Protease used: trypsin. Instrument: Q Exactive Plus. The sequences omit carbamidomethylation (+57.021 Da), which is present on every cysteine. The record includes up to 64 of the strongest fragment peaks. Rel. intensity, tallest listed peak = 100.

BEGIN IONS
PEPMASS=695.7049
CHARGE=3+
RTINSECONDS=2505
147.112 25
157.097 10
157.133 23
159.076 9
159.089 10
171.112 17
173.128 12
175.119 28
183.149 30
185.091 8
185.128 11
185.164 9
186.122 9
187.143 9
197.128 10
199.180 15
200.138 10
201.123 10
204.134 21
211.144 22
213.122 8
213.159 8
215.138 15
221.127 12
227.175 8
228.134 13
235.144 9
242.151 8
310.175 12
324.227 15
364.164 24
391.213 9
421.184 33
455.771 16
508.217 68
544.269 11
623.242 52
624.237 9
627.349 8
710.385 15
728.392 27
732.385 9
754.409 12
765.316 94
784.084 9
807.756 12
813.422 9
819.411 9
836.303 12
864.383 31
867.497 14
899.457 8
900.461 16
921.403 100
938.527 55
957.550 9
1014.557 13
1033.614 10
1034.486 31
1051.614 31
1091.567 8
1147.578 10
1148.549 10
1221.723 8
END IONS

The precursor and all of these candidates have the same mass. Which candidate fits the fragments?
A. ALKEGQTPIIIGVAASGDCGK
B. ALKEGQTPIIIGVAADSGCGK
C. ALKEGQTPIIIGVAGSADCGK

B

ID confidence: high
Fragment assignments:
147.112  y(1)
204.134  y(2)
364.164  y(3)
421.184  y(4)
508.217  y(5)
623.242  y(6)
765.316  y(8)
864.383  y(9)
921.403  y(10)
1034.486  y(11)
1147.578  y(12)
185.128  b(2)
627.349  b(6)
728.392  b(7)
938.527  b(9)
1051.614  b(10)
1221.723  b(12)
186.122  y(2)-H2O
813.422  y(17)-H2O++
213.122  b(4)-NH3++
710.385  b(7)-H2O
157.133  a(2)
157.097  internal-GV
171.112  internal-IG
183.149  internal-PI-CO
199.180  internal-II-CO
211.144  internal-PI
227.175  internal-II
228.134  internal-GVA
242.151  internal-VAA
324.227  internal-PII